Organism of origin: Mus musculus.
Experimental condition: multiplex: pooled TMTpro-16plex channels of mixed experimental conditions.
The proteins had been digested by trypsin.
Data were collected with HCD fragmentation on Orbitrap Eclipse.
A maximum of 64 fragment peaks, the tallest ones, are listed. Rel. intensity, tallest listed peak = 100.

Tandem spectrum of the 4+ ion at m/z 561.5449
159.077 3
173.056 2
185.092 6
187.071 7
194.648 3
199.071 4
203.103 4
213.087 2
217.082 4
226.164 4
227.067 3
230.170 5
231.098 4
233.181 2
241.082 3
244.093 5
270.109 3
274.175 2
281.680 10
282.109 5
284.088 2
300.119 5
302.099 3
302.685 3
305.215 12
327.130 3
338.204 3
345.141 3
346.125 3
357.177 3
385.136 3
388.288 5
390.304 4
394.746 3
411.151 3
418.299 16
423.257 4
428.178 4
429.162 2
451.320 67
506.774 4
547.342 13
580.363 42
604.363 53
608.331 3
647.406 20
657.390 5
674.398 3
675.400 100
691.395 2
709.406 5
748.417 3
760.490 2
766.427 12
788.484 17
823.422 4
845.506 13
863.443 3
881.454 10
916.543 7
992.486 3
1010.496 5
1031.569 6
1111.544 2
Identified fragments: 451.32 (y1 +K[+304.2071]); 226.16 (y1++); 580.36 (y2 +E); 709.41 (y3 +E); 766.43 (y4 +G); 881.45 (y5 +D); 1010.50 (y6 +E); 1111.54 (y7 +T); 418.30 (b1 +[+304.2071]-L); 547.34 (b2 +E); 604.36 (b3 +G); 675.40 (b4 +A); 788.48 (b5 +L); 845.51 (b6 +G); 916.54 (b7 +A); 1031.57 (b8 +D); 281.68 (y2-H2O++); 691.40 (y3-H2O); 748.42 (y4-H2O); 863.44 (y5-H2O); 992.49 (y6-H2O); 657.39 (b4-H2O); 390.30 (a1); 647.41 (a4); 760.49 (a5); 159.08 (int(EG-CO)); 173.06 (int(DG)); 185.09 (int(TT-H2O)); 187.07 (int(EG)); 199.07 (int(DT-H2O)); 203.10 (int(TT)); 213.09 (int(TE-H2O)); 217.08 (int(DT)); 231.10 (int(TE)); 244.09 (int(GAD)); 284.09 (int(EDG-H2O)); 302.10 (int(EDG)); 345.14 (int(GADT)); 346.13 (int(TED)); 357.18 (int(LGAD)); 305.22 (cleaved tag)
Interpretation: [+304.2071]-LEGALGADTTEDGEEK[+304.2071]
Reliability: very high
Modified residues: a TMTpro tag on the N-terminus and a TMTpro tag on K16; Species: Mus musculus; Observed mass: 2242.150 Da; Order taken from the database: none